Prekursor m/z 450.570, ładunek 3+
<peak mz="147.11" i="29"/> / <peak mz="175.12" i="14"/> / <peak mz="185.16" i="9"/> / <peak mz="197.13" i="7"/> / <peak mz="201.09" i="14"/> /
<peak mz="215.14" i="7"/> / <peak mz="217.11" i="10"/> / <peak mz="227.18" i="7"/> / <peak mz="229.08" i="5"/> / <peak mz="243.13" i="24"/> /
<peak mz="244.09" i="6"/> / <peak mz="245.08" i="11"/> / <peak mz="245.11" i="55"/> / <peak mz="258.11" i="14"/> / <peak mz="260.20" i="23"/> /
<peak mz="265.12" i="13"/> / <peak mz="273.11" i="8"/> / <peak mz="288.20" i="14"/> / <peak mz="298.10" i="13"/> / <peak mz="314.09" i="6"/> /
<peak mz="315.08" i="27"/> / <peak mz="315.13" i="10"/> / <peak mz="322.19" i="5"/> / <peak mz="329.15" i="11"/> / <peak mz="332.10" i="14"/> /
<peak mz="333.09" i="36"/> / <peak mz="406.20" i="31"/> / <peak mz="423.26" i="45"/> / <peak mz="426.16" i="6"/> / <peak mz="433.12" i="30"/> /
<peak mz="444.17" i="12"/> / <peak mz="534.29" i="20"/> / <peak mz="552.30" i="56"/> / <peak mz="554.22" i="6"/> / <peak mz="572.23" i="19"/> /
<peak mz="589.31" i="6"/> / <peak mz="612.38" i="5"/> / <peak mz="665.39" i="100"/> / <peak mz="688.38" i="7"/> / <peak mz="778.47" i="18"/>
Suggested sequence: GAEADQIIEYLK
Est. probability: 0.99
Mods: none
Theoretical neutral mass: 1348.6874 Da
Share of listed intensity explained: 61%
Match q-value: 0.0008
Protein match: Aminoacyl tRNA synthase complex-interacting multifunctional protein 1 (Aimp1, P31230)
Organism: Mus musculus
Stretches of unproven order: G1-E3
Assignments:
<peak mz="147.11" i="29"/> "y1" / <peak mz="175.12" i="14"/> "none" / <peak mz="185.16" i="9"/> "none" / <peak mz="197.13" i="7"/> "none" / <peak mz="201.09" i="14"/> "internal AE" /
<peak mz="215.14" i="7"/> "internal IE-28" / <peak mz="217.11" i="10"/> "none" / <peak mz="227.18" i="7"/> "internal II" / <peak mz="229.08" i="5"/> "none" / <peak mz="243.13" i="24"/> "internal IE" /
<peak mz="244.09" i="6"/> "internal DQ" / <peak mz="245.08" i="11"/> "none" / <peak mz="245.11" i="55"/> "none" / <peak mz="258.11" i="14"/> "b3" / <peak mz="260.20" i="23"/> "y2" /
<peak mz="265.12" i="13"/> "none" / <peak mz="273.11" i="8"/> "none" / <peak mz="288.20" i="14"/> "none" / <peak mz="298.10" i="13"/> "none" / <peak mz="314.09" i="6"/> "none" /
<peak mz="315.08" i="27"/> "none" / <peak mz="315.13" i="10"/> "internal ADQ" / <peak mz="322.19" i="5"/> "none" / <peak mz="329.15" i="11"/> "b4" / <peak mz="332.10" i="14"/> "none" /
<peak mz="333.09" i="36"/> "none" / <peak mz="406.20" i="31"/> "internal IEY" / <peak mz="423.26" i="45"/> "y3" / <peak mz="426.16" i="6"/> "b5-18" / <peak mz="433.12" i="30"/> "none" /
<peak mz="444.17" i="12"/> "b5" / <peak mz="534.29" i="20"/> "y4-18" / <peak mz="552.30" i="56"/> "y4" / <peak mz="554.22" i="6"/> "b6-18" / <peak mz="572.23" i="19"/> "b6" /
<peak mz="589.31" i="6"/> "none" / <peak mz="612.38" i="5"/> "none" / <peak mz="665.39" i="100"/> "y5" / <peak mz="688.38" i="7"/> "none" / <peak mz="778.47" i="18"/> "y6"

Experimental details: Taxonomy: Mus musculus. The protein sample was treated with trypsin for digestion. Data acquired on Q Exactive HF. Peaks come from MaxQuant's processed lists, in which most multiply charged fragments are given as 1+.